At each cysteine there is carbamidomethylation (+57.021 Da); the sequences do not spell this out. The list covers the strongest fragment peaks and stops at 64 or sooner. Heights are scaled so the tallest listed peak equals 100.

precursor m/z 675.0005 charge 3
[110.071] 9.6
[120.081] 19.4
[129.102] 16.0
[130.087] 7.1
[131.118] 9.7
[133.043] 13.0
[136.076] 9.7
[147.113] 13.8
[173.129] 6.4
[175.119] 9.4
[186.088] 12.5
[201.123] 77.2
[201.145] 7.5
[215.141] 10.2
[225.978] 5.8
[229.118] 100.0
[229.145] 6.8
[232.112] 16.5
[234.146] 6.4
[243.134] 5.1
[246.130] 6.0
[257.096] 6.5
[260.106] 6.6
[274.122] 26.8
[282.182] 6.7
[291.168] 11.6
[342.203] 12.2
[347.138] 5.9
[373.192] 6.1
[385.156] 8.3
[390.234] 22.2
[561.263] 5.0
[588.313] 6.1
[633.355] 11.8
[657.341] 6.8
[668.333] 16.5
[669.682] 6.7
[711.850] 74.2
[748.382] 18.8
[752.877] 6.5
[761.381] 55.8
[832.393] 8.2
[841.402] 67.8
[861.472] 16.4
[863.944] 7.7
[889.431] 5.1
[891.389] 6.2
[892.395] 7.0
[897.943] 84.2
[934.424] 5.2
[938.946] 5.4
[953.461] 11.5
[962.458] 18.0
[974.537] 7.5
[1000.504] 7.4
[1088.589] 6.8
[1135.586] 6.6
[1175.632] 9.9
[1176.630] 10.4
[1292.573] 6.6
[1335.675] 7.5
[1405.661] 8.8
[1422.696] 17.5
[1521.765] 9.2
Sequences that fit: {"VELCVSCSNLLDKDVGSK": 0.99}
Precursor mass error: +1.7 ppm; Matched intensity: 82%; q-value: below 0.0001; Order not fixed by the main ion series: K13-D14
Peak assignments: 129.102 -> y1-H2O, 130.087 -> y1-NH3, 133.043 -> imm. C(cam), 147.113 -> y1, 201.123 -> a2, 215.141 -> int EL-CO, 229.118 -> b2, 232.112 -> int CV-CO, 234.146 -> y2, 243.134 -> int EL, 260.106 -> int CV, 274.122 -> int LC, 291.168 -> y3, 342.203 -> b3, 347.138 -> int CVS, 373.192 -> int LCV, 390.234 -> y4, 588.313 -> y11^2, 633.355 -> y6, 668.333 -> y12^2, 711.850 -> y13^2, 748.382 -> y7, 752.877 -> y14-NH3^2, 761.381 -> y14^2, 832.393 -> y15-H2O^2, 841.402 -> y15^2, 861.472 -> y8, 889.431 -> y16-NH3^2, 897.943 -> y16^2, 938.946 -> b17^2, 953.461 -> y17-H2O^2, 962.458 -> y17^2, 974.537 -> y9, 1088.589 -> y10, 1175.632 -> y11, 1176.630 -> y11 13C, 1335.675 -> y12, 1405.661 -> y13-NH3, 1422.696 -> y13, 1521.765 -> y14

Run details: Taxonomy: Scophthalmus maximus. Sample conditions: material: liver lipid droplets; time: 48 hours post-injection; treatment: PBS injection (control). enzyme=trypsin. Instrument: Q Exactive HF; fragmentation: HCD.